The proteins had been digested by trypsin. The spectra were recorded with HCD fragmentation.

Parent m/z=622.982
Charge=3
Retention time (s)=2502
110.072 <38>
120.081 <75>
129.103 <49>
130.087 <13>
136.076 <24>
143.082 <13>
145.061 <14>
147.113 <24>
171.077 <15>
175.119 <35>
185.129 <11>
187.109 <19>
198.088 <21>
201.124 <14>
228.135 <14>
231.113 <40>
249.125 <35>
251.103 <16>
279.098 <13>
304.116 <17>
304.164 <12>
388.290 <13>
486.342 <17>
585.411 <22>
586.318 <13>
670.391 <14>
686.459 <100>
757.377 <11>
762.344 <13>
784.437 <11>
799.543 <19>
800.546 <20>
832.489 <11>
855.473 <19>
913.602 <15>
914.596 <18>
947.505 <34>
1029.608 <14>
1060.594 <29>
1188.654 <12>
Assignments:
mz,ion
147.113,y1 +K
388.290,y3 +LK
832.489,y7
947.505,y8 +D
1060.594,y9 +I
1188.654,y10 +Q
129.103,y1-H2O
130.087,y1-NH3
586.318,y10-NH3^2
249.125,a2
304.116,internal-STD
120.081,immonium F
Interpretation: EFSTDVQIDEESVLKK, 90%
Modifications: none
Molecular formula: C81H131N19O31
Calculated monoisotopic mass: 1865.9258 Da
Matched intensity: 35%
Cleavages seen: 6 of 15
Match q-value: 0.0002